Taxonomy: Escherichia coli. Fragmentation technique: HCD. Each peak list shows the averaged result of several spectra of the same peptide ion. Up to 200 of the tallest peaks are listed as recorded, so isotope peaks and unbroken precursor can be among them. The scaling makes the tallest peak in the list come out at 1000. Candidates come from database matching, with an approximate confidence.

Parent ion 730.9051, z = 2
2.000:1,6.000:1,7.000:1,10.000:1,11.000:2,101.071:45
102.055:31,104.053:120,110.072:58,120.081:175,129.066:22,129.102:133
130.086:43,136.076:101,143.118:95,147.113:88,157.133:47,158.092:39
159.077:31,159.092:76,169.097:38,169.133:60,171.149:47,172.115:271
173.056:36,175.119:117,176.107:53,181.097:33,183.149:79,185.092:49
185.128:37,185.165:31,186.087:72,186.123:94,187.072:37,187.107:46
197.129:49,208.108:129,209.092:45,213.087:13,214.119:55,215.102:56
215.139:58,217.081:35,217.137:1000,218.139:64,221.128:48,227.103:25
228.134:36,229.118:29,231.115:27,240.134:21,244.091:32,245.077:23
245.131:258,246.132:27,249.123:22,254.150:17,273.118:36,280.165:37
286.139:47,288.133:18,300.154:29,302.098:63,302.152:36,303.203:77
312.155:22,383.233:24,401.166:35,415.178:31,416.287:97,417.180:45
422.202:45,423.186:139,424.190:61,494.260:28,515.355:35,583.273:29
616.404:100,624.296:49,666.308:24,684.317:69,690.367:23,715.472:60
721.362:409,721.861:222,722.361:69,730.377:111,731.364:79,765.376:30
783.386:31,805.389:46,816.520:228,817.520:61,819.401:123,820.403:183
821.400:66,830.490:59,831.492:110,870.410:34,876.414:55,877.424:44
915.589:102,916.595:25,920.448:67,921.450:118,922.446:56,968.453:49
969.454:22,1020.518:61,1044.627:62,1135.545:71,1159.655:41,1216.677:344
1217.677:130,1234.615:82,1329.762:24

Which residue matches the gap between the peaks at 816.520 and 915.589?
Between the peaks lies a gap of 99.069, matching valine (V), for which the residue mass is 99.068.

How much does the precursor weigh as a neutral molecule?
Take the m/z, subtract 1.00728, multiply what remains by 2, and you get 1459.796 Da.

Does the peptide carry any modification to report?
None.

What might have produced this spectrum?
#1 MIGDEVTVTVLGVK	99%

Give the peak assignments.
Imm-E (102.055); Imm-M (104.053); y1-H2O (129.102); y1-NH3 (130.086); y1 (147.113); a2 (217.137); a2 isotope (218.139); b2 (245.131); b2 isotope (246.132); int IGD (286.139); int GDE (302.098); b3 (302.152); y3 (303.203); int GDEV (401.166); int IGDE (415.178); y4 (416.287); b4 (417.180); y5 (515.355); y6 (616.404); y7 (715.472); y8 (816.520); y8 isotope (817.520); y9 (915.589); y9 isotope (916.595); y10 (1044.627); y11 (1159.655); y12 (1216.677); y12 isotope (1217.677); y13 (1329.762)